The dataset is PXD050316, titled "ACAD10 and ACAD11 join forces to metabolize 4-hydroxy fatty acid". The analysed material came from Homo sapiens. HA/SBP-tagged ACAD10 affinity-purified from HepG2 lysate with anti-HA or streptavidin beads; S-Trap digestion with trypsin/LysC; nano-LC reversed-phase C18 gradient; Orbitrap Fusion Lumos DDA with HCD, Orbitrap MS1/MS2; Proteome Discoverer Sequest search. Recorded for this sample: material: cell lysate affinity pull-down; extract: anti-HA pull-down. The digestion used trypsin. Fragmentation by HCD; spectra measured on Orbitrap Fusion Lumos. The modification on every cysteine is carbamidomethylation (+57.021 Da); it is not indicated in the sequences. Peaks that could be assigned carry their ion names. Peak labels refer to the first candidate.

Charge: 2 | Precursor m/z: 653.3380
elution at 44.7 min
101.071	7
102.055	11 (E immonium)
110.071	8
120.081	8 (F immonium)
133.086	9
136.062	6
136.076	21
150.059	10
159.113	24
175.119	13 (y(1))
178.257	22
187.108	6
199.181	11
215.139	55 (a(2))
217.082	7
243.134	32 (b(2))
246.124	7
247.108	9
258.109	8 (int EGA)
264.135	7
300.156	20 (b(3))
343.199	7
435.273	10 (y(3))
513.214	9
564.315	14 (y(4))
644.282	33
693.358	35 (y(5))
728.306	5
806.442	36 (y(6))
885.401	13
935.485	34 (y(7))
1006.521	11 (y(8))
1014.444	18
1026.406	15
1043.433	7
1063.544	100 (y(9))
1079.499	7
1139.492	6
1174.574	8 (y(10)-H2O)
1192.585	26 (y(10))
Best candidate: LEGAEIEEFLR
Probability: 99%
Close rivals: n/a
Formula: C58H92N14O20; Backbone bonds with an ion: 9 of 10; From protein: 1-phosphatidylinositol 4,5-bisphosphate phosphodiesterase delta-3 (PLCD3, Q8N3E9); Protein positions: 238-248; Residues the ladder does not order: F9-L10